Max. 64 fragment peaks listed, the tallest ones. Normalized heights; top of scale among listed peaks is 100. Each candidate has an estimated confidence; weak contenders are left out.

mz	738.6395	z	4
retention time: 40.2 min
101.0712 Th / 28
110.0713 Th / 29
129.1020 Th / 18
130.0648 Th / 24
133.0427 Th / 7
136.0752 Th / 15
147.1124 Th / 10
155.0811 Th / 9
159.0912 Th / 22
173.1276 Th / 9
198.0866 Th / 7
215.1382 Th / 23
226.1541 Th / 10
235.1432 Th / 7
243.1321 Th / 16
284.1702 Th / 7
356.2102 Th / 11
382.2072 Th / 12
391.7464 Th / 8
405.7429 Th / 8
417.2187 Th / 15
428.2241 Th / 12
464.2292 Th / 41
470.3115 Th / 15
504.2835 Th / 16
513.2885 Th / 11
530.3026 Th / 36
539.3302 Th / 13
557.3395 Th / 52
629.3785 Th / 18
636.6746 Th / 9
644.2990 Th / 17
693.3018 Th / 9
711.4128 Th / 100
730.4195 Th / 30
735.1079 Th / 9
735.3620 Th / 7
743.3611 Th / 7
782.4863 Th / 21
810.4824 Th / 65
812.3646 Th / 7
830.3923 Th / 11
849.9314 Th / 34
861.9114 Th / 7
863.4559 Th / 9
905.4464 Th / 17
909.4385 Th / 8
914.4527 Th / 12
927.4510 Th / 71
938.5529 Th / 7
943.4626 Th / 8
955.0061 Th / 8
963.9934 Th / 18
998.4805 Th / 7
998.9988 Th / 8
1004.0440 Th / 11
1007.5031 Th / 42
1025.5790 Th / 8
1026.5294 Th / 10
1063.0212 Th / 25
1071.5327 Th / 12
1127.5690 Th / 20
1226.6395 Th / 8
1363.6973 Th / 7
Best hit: RVTISPGVQSVEPTHHVTVPSVSEGSHK (prob. 0.99)
Formula: C127H207N39O42
Error: +1.0 ppm
Bonds covered: 19 of 27
Measured neutral mass: 2950.529 Da
Stretches of unproven order: R1-I4, P6-G7, P13-H15, S23-E24, G25-S26
Fragment ions: 147.11 (y1), 284.17 (y2), 428.22 (y4), 644.30 (y6), 743.36 (y7), 830.39 (y8), 927.45 (y9), 464.23 (y9²⁺), 1026.53 (y10), 1127.57 (y11), 1226.64 (y12), 1363.70 (y13), 849.93 (y16²⁺), 914.45 (y17²⁺), 963.99 (y18²⁺), 1007.50 (y19²⁺), 1071.53 (y20²⁺), 470.31 (b4), 557.34 (b5), 711.41 (b7), 356.21 (b7²⁺), 810.48 (b8), 405.74 (b8²⁺), 1025.58 (b10), 513.29 (b10²⁺), 863.46 (b16²⁺), 129.10 (y1-H2O), 909.44 (y9-H2O), 905.45 (y17-H2O²⁺), 999.00 (y19-NH3²⁺), 1063.02 (y20-NH3²⁺), 539.33 (b5-H2O), 504.28 (b10-H2O²⁺), 955.01 (b18-NH3²⁺), 1004.04 (b19-H2O²⁺), 782.49 (a8), 155.08 (int. PG), 215.14 (int. TI), 382.21 (int. PGVQ), 101.07 (imm Q), 110.07 (imm H)

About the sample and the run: Source organism: Homo sapiens. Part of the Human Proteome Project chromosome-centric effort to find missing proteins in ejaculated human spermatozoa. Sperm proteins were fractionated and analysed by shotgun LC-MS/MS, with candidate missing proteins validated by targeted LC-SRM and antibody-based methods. Recorded for this sample: material: ejaculated spermatozoa. Tandem mass spectra were obtained by HCD.